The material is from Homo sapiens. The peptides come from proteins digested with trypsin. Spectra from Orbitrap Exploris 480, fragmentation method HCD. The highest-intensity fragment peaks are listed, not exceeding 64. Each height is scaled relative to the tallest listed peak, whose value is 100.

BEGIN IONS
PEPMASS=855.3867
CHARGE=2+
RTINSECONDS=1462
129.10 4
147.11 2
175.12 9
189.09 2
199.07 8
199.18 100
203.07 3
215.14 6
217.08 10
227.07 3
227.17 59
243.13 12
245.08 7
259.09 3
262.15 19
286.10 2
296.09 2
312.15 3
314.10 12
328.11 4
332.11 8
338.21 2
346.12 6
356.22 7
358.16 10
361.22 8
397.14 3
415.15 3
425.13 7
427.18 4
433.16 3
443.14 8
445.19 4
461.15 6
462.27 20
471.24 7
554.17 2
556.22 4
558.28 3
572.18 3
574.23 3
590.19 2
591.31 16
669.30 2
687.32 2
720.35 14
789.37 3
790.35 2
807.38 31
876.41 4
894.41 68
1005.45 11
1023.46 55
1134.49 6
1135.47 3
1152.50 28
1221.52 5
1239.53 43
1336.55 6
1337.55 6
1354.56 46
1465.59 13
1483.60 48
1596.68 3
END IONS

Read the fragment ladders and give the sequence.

The precursor, m/z 855.3867 with charge state 2+, has neutral mass 1708.759 Da.

Start at 19.018 (water plus a proton) and follow the y series from the C-terminus:
y1 175.12: +156.10 = R
y2 262.15: +87.03 = S
y3 361.22: +99.07 = V
y4 462.27: +101.05 = T
y5 591.31: +129.04 = E
y6 720.35: +129.04 = E
y7 807.38: +87.03 = S
y8 894.41: +87.03 = S
y9 1023.46: +129.05 = E
y10 1152.50: +129.04 = E
y11 1239.53: +87.03 = S
y12 1354.56: +115.03 = D
y13 1483.60: +129.04 = E
y14 1596.68: +113.08 = L/I
Gap between the last y ion and the whole peptide (MH+): 113.09 = L/I

b ions: N-terminus first, starting mass one proton (1.007):
b2 227.17: +226.16 = possibly L/I + L/I
b3 356.22: +129.05 = E
b4 471.24: +115.02 = D
b5 558.28: +87.04 = S
b6 687.32: +129.04 = E

The match is the peptide LLEDSEESSEETVSR. Its calculated mass is 1708.764 Da. These steps cannot tell L from I.

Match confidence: 99%
Fragment matches: [(175.12, "y1"), (189.09, "internal-SE-CO"), (199.07, "internal-SE-H2O"), (199.18, "a2"), (203.07, "internal-DS"), (215.14, "internal-LE-CO"), (217.08, "internal-SE"), (227.07, "internal-ED-H2O"), (227.17, "b2"), (243.13, "internal-LE"), (245.08, "internal-ED"), (259.09, "internal-EE"), (262.15, "y2"), (314.10, "internal-EDS-H2O"), (328.11, "internal-SEE-H2O"), (332.11, "internal-EDS"), (338.21, "b3-H2O"), (346.12, "internal-SEE"), (356.22, "b3"), (358.16, "internal-LED"), (361.22, "y3"), (433.16, "internal-SEES"), (445.19, "internal-LEDS"), (461.15, "internal-EDSE"), (462.27, "y4"), (471.24, "b4"), (558.28, "b5"), (591.31, "y5"), (687.32, "b6"), (720.35, "y6"), (789.37, "y7-H2O"), (790.35, "y7-NH3"), (807.38, "y7"), (894.41, "y8"), (1005.45, "y9-H2O"), (1023.46, "y9"), (1134.49, "y10-H2O"), (1135.47, "y10-NH3"), (1152.50, "y10"), (1221.52, "y11-H2O"), (1239.53, "y11"), (1336.55, "y12-H2O"), (1337.55, "y12-H2O isotope"), (1354.56, "y12"), (1465.59, "y13-H2O"), (1483.60, "y13"), (1596.68, "y14")]